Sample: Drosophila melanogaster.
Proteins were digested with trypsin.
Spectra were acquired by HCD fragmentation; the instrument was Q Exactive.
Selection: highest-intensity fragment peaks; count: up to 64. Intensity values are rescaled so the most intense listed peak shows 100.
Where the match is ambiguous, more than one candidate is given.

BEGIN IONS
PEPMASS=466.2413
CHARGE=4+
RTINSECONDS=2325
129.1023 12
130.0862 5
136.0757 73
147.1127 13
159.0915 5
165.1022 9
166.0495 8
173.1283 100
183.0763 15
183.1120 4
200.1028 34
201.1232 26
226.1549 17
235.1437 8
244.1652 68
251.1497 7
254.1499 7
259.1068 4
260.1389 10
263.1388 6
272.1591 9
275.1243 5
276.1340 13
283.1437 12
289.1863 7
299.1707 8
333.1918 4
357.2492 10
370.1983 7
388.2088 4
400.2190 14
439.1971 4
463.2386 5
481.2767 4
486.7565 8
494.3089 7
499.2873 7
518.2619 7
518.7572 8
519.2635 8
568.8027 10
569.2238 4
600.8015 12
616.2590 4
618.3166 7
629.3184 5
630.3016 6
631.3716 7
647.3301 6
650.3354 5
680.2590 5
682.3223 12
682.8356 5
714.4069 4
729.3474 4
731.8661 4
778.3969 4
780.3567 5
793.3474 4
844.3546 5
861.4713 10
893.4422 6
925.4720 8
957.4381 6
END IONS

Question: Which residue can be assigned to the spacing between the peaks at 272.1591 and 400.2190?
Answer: Gap 128.0599: glutamine (Q), residue mass 128.0586.

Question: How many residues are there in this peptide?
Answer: 15 residues in total.

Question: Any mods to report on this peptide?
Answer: Yes, as follows: oxidation on M10.

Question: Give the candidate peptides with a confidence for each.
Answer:
* SIAQVYFQFM[+15.9949]HHLPK, 0.99

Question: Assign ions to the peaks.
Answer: y1-H2O (129.10), y1-NH3 (130.09), imm Y (136.08), y1 (147.11), a2 (173.13), b2-H2O (183.11), internal-AQ (200.10), b2 (201.12), y2-H2O (226.15), internal-VY-CO (235.14), y2 (244.17), internal-HL (251.15), b3-H2O (254.15), y6(3+) (260.14), internal-VY (263.14), b3 (272.16), internal-HH (275.12), internal-FQ (276.13), internal-AQV (299.17), y3 (357.25), internal-HHL (388.21), b4 (400.22), internal-YFQ (439.20), y7(2+) (463.24), b5-H2O (481.28), y4 (494.31), b5 (499.29), y8-NH3(2+) (518.76), y8-NH3(2+) iso1 (519.26), y9-CH4SO(2+) (568.80), y9(2+) (600.80), y5 (631.37), y6-CH4SO (714.41), y11(2+) (731.87), y6 (778.40), y7-CH4SO (861.47), y7 (925.47)

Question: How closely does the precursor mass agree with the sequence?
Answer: Error in ppm: +0.8 (calculated m/z 466.2409).